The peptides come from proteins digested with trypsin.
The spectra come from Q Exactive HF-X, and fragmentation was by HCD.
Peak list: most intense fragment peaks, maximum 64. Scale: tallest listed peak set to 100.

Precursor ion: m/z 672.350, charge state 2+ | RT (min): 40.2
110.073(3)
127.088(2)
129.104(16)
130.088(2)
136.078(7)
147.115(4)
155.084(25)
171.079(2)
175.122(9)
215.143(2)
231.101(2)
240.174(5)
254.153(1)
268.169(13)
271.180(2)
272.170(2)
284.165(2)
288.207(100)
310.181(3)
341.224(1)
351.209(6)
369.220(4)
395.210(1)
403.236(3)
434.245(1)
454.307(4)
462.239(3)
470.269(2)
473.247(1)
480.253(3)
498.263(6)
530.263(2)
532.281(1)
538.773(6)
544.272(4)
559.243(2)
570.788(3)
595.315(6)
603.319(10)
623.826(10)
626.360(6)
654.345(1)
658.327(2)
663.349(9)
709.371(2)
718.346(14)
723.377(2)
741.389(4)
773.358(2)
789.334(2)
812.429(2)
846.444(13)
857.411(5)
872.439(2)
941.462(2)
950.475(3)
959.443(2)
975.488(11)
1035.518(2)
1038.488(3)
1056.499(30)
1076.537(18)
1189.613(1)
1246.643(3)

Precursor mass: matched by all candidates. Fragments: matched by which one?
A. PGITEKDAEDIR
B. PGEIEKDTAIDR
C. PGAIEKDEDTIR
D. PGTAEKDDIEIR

Selected: A, PGITEKDAEDIR.

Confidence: confident
Interpreted peaks: a2 127.088; b2 155.084; y1 175.122; internal IT 215.143; internal TE 231.101; a3 240.174; b3 268.169; y2-NH3 271.180; y2 288.207; a4 341.224; b4-H2O 351.209; b4 369.220; y3 403.236; a5 470.269; b5-H2O 480.253; b5 498.263; y9-NH3++ 530.263; y4 532.281; y9++ 538.773; y10++ 595.315; y5 603.319; y11++ 623.826; b6 626.360; precursor-H2O++ 663.349; y6 718.346; b7-H2O 723.377; b7 741.389; b8 812.429; y7 846.444; y8 975.488; b10-H2O 1038.488; b10 1056.499; y9 1076.537; y10 1189.613; y11 1246.643